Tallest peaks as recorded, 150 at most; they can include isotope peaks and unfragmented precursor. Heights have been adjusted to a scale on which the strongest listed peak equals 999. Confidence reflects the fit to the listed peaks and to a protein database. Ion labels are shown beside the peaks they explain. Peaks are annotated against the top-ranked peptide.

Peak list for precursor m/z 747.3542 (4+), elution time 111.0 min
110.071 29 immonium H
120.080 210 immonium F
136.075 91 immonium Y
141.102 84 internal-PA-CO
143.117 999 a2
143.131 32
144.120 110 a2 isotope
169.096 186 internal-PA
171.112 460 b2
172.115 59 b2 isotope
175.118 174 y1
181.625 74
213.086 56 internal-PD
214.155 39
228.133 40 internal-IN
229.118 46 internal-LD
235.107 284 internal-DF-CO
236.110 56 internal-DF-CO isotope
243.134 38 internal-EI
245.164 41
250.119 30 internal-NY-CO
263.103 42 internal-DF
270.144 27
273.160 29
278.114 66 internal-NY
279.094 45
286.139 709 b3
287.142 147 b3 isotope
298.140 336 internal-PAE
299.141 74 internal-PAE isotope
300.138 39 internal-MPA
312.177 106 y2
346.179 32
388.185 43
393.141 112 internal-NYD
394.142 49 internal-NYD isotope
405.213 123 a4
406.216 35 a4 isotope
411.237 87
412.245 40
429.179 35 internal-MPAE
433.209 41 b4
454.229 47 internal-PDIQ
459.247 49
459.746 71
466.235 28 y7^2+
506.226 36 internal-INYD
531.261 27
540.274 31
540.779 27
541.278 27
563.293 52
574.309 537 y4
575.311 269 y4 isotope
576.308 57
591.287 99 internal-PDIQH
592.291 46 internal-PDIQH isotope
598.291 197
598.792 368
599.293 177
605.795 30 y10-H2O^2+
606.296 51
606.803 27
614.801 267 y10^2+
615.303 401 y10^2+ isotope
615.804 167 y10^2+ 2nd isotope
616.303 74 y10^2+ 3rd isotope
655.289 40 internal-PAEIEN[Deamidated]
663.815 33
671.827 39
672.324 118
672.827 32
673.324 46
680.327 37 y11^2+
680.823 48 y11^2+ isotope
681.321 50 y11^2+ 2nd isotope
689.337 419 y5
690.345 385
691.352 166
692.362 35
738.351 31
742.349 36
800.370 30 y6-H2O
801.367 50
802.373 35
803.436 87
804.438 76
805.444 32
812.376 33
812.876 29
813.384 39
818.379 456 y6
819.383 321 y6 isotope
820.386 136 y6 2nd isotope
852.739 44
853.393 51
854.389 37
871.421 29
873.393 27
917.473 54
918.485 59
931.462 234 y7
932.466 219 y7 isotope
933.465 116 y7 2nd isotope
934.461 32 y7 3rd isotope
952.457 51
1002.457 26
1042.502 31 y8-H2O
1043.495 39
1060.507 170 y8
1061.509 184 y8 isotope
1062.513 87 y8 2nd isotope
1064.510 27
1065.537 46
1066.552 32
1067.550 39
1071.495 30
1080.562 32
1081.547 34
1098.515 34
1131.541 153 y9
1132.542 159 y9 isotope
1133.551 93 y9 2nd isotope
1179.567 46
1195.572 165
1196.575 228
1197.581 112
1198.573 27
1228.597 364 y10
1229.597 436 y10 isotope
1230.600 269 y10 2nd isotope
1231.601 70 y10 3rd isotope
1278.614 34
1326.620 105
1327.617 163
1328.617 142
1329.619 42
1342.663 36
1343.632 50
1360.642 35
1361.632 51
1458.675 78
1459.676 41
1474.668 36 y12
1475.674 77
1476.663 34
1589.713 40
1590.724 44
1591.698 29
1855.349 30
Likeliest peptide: GLDFPDIQHVINYDMPAEIEN[Deamidated]YVHR
Est. probability: 0.99
Calculated monoisotopic mass: 2985.3967 Da | Precursor mass error: -3.0 ppm | Matched intensity: 68% | Precursor neutral mass: 2985.388 Da | Order not fixed by the main ion series: G1-L2, P5-Y13, Y22-V23

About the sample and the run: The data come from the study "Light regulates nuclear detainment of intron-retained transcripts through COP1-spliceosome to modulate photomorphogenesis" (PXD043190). Origin (species): Arabidopsis thaliana. Conditions of this sample: genotype: DCS2 overexpression (YFP tag); treatment: immunoprecipitation bait DCS2 (YFP tag). The digestion used trypsin. The instrument in this experiment was Orbitrap Fusion; ions were fragmented by HCD.